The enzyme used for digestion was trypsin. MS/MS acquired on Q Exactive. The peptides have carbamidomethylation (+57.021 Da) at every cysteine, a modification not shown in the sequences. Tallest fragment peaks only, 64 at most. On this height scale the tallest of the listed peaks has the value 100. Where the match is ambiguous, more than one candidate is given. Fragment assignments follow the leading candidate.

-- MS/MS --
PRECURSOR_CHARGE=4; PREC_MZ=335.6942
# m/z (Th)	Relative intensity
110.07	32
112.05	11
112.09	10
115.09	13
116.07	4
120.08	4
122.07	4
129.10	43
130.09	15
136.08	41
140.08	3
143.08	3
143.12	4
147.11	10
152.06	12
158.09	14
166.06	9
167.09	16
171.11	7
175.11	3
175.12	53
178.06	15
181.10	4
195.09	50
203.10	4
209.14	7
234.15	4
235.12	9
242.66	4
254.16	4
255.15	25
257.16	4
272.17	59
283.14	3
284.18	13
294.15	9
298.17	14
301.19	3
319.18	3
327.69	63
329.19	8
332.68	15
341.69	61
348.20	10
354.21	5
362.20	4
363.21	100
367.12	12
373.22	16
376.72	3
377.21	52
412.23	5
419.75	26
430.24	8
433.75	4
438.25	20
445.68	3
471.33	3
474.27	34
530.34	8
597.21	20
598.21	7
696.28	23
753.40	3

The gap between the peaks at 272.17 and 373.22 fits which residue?
The spacing of 101.05 matches threonine (T), whose residue mass is 101.05.

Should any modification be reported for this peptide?
No modification to report.

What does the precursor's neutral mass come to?
Mass (neutral) 1338.748 Da, computed as (m/z − 1.00728) × 4.

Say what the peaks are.
112.09 = imm. R-NH3 | 158.09 = y1-NH3 | 175.12 = y1 | 234.15 = b4++ | 254.16 = y2-H2O | 255.15 = y2-NH3 | 272.17 = y2 | 283.14 = int PGQ | 298.17 = b5++ | 332.68 = b6-H2O++ | 341.69 = b6++ | 373.22 = y3 | 377.21 = b7++ | 433.75 = b8++ | 474.27 = y4 | 753.40 = b7

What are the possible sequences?
RRPGQSAITTPR
Posterior probability: 99%

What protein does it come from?
Chorismate synthase aro-2 (aro-2, Q12640), residues 46 to 57.